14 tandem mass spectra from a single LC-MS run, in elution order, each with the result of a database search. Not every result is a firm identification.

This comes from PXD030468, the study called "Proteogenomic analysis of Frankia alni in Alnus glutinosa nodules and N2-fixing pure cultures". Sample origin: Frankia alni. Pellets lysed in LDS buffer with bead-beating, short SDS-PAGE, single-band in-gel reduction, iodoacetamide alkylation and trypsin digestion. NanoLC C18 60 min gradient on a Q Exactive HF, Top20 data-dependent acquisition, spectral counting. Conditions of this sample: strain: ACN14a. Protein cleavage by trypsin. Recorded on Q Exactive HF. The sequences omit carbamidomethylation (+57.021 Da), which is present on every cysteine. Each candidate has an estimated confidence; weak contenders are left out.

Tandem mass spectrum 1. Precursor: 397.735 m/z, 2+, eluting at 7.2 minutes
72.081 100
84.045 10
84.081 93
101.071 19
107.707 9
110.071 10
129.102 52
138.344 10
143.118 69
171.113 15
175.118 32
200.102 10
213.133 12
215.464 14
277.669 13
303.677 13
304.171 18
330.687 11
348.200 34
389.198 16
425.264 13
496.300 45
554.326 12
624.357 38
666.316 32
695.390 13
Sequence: VAQAHLR
Certainty: 0.90
Not ruled out: nothing close
Backbone bonds with an ion: 5 of 6; Residues whose order the peaks leave open: H5-L6
Interpreted peaks: [(72.081, "immonium V"), (84.045, "immonium Q-17"), (101.071, "immonium Q"), (110.071, "immonium H"), (143.118, "a2"), (171.113, "b2"), (175.118, "y1"), (200.102, "int AQ"), (304.171, "y5-17(2+)"), (348.200, "y6(2+)"), (425.264, "y3"), (496.300, "y4"), (624.357, "y5"), (695.390, "y6")]

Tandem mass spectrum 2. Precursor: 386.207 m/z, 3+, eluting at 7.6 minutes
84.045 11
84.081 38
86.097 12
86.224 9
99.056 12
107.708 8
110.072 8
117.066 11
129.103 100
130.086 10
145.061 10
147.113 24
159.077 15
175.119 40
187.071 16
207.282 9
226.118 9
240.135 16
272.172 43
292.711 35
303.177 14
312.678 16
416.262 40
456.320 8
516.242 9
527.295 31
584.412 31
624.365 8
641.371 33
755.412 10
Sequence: GSEKNPQLQR
Certainty: 0.95
Not ruled out: nothing close
Backbone bonds with an ion: 6 of 9; From protein: Threonine--tRNA ligase (thrS, Q0RFD7); Residues whose order the peaks leave open: G1-S2, E3-K4, P6-Q7
Interpreted peaks: [(84.045, "immonium E-18"), (84.081, "immonium K-17"), (86.097, "immonium L/I"), (117.066, "a2"), (145.061, "b2"), (175.119, "y1"), (303.177, "y2"), (312.678, "y5-17(2+)"), (416.262, "y3"), (516.242, "b5"), (527.295, "y4-17"), (641.371, "y5"), (755.412, "y6")]

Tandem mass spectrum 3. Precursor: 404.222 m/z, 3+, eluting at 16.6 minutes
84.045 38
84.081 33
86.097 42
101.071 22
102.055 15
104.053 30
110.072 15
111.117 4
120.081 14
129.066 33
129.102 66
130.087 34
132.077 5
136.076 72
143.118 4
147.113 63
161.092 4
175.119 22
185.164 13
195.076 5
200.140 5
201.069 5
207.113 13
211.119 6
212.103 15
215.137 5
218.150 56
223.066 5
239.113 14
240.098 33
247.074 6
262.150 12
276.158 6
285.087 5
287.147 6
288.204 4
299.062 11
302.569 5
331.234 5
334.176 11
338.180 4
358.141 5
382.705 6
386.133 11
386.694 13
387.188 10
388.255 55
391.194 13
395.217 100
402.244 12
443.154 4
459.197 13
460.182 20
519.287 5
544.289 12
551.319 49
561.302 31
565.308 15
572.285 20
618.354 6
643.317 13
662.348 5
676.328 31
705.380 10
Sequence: unidentified

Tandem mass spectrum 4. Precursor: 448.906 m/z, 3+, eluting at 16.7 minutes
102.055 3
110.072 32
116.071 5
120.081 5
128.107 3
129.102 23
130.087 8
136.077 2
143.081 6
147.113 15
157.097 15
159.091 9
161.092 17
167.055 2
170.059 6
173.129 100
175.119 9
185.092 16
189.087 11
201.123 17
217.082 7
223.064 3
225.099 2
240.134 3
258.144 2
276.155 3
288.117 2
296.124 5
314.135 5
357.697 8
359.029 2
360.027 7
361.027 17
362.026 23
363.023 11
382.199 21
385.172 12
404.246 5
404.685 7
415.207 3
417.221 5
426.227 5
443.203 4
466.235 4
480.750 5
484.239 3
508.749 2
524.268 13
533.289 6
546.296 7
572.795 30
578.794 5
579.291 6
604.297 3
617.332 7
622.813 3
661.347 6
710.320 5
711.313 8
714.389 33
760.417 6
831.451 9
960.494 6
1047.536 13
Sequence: none found

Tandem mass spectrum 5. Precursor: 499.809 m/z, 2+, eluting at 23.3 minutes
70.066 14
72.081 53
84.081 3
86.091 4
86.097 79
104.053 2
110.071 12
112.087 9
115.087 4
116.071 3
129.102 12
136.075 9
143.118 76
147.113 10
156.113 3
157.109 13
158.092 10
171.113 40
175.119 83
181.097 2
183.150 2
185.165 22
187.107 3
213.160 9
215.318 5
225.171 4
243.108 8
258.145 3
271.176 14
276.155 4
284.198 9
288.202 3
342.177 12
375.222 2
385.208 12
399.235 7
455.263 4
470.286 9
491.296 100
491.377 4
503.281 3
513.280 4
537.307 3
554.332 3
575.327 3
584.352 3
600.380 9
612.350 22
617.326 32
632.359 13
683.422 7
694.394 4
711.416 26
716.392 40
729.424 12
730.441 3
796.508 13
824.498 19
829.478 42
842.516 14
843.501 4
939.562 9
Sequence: RLENVVIR
Certainty: 0.95
Not ruled out: nothing close
Backbone bonds with an ion: 7 of 7; From protein: Ferredoxin oxidoreductase alpha subunit (FRAAL6799, Q0RAW8); Residues whose order the peaks leave open: none
Interpreted peaks: [(72.081, "immonium V"), (86.097, "immonium L/I"), (112.087, "immonium R-17"), (157.109, "y1-18"), (158.092, "y1-17"), (175.119, "y1"), (185.165, "int VI-28"), (213.160, "int VI"), (271.176, "y2-17"), (288.202, "y2"), (399.235, "b3"), (491.296, "precursor-17(2+)"), (513.280, "b4"), (584.352, "a5"), (600.380, "y5"), (612.350, "b5"), (683.422, "a6"), (694.394, "b6-17"), (711.416, "b6"), (729.424, "y6"), (796.508, "a7"), (824.498, "b7"), (842.516, "y7")]

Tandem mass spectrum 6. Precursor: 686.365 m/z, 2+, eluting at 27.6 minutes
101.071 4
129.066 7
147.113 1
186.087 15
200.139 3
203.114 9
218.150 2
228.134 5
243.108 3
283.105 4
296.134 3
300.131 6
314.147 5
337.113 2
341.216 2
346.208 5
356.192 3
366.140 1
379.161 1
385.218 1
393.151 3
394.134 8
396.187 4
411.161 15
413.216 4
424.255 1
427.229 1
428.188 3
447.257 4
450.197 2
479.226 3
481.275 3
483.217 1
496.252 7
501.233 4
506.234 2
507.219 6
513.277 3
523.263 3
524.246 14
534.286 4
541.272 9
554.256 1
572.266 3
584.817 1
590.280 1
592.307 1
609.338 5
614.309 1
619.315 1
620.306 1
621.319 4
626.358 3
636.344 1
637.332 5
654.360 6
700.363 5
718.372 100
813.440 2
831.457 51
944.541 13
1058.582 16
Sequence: none found

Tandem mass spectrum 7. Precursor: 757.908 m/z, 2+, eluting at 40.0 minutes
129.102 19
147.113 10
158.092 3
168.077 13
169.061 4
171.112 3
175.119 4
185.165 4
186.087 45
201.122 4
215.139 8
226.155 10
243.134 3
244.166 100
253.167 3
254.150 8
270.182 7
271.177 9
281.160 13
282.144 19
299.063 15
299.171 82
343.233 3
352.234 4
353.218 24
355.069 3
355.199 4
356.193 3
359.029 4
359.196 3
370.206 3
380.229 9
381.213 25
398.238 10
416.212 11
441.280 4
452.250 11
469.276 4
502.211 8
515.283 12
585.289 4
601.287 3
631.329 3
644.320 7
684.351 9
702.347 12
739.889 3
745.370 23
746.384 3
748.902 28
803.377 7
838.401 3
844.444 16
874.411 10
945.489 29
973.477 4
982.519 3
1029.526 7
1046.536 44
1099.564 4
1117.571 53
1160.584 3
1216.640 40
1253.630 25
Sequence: not identified

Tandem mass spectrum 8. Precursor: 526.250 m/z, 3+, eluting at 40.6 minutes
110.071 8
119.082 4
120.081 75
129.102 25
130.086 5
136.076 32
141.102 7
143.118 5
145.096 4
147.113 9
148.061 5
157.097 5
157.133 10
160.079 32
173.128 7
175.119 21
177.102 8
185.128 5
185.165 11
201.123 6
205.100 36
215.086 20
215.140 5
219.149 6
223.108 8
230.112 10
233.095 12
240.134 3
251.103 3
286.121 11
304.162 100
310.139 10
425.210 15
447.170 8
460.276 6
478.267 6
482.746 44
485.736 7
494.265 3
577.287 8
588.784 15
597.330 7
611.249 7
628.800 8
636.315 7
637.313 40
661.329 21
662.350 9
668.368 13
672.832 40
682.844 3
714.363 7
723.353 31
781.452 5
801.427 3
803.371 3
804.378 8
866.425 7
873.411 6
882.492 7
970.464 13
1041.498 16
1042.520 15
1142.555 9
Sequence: MTAPPDLREFDER
Certainty: 0.95
Not ruled out: nothing close
Backbone bonds with an ion: 7 of 12; From protein: ATP-dependent protease, Hsp 100, part of multi-chaperone system with DnaK, DnaJ, and GrpE (clpB, Q0RB85); Residues whose order the peaks leave open: P5-D6, L7-D11
Interpreted peaks: [(120.081, "immonium F"), (175.119, "y1"), (205.100, "a2"), (215.086, "b2-18"), (233.095, "b2"), (286.121, "b3-18"), (304.162, "y2"), (310.139, "int PPD"), (425.210, "y10(3+)"), (482.746, "y7(2+)"), (588.784, "y9(2+)"), (628.800, "y10-17(2+)"), (637.313, "y10(2+)"), (672.832, "y11(2+)"), (723.353, "y12(2+)")]

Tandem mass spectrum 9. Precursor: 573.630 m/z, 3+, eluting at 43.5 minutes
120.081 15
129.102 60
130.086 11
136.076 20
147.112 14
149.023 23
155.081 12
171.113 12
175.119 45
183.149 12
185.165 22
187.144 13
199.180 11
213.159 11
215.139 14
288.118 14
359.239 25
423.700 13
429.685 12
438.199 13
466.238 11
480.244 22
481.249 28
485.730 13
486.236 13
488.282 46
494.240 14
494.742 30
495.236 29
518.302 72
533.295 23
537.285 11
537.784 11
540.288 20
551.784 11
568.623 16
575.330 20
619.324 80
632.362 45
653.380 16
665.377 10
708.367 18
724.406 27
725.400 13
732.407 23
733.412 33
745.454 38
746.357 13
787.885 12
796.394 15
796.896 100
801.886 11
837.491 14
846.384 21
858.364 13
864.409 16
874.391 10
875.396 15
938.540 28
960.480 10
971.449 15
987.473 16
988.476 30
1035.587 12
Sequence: KTDREDELIMELAR
Certainty: 0.90
Not ruled out: nothing close
Backbone bonds with an ion: 6 of 13; From protein: Nitrogenase iron protein (nifH, Q0RAV4); Residues whose order the peaks leave open: K1-E7, L12-A13
Interpreted peaks: [(175.119, "y1"), (359.239, "y3"), (485.730, "b8-17(2+)"), (486.236, "b8-17(2+) isotope"), (488.282, "y4"), (494.240, "b8(2+)"), (619.324, "y5"), (732.407, "y6"), (874.391, "b7"), (987.473, "b8")]

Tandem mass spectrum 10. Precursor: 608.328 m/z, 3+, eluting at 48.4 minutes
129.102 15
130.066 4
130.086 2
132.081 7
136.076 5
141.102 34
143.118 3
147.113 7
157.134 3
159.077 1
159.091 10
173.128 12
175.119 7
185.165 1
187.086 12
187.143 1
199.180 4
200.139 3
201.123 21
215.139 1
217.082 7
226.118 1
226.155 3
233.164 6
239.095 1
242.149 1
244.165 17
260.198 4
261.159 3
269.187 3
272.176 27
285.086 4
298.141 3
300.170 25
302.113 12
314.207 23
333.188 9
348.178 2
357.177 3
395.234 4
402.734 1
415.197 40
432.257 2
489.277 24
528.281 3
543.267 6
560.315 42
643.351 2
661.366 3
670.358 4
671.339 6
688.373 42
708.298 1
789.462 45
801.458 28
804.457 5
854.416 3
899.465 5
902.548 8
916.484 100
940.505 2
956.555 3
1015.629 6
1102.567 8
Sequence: none found

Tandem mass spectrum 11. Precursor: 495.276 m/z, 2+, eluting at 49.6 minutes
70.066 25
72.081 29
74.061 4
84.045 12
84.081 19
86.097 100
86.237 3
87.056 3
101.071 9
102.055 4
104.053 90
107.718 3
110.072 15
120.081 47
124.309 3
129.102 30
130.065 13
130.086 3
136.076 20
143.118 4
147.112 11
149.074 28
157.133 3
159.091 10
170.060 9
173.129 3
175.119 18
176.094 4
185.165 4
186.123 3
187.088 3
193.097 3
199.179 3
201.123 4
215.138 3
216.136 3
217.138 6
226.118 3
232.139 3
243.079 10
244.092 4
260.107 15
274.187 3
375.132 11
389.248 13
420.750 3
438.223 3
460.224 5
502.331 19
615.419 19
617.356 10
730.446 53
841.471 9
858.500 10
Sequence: MQDLLTRI
Certainty: 0.90
Not ruled out: nothing close
Backbone bonds with an ion: 5 of 7; From protein: DUF305 domain-containing protein (FRAAL0899, Q0RS99); Residues whose order the peaks leave open: T6-I8
Interpreted peaks: [(74.061, "immonium T"), (84.045, "immonium Q-17"), (86.097, "immonium L/I"), (101.071, "immonium Q"), (104.053, "immonium M"), (215.138, "int LT"), (243.079, "b2-17"), (244.092, "int QD"), (260.107, "b2"), (375.132, "b3"), (389.248, "y3"), (420.750, "y7-18(2+)"), (502.331, "y4"), (615.419, "y5"), (730.446, "y6"), (841.471, "y7-17"), (858.500, "y7")]

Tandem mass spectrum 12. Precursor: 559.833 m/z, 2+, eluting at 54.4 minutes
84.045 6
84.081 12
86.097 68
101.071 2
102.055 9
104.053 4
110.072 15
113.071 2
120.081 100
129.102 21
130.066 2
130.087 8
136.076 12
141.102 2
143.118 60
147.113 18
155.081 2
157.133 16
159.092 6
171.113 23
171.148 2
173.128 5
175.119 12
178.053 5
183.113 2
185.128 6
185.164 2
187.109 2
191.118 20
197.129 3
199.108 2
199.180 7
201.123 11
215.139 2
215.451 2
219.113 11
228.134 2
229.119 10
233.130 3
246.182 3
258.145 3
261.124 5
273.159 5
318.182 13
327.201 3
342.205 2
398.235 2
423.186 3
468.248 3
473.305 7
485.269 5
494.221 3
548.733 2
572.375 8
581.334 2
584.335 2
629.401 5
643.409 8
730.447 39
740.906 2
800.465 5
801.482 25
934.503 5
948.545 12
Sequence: not identified

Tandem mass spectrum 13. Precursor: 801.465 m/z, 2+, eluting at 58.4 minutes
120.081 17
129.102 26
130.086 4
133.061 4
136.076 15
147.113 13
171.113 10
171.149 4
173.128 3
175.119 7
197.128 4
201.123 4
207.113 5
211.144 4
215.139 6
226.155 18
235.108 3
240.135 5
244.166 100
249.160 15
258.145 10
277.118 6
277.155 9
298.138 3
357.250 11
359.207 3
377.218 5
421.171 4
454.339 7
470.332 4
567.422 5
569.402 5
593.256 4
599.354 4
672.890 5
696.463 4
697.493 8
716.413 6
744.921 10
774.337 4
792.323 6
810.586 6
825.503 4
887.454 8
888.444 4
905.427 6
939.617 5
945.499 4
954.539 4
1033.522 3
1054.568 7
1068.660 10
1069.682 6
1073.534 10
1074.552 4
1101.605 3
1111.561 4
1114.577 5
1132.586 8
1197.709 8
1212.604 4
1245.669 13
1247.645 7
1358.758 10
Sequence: unidentified

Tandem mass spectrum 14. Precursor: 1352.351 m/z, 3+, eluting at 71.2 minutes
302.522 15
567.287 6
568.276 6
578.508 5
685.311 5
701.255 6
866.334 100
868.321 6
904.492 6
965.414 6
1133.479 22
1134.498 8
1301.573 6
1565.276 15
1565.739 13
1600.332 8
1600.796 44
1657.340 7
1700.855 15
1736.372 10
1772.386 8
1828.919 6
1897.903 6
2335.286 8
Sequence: no reliable match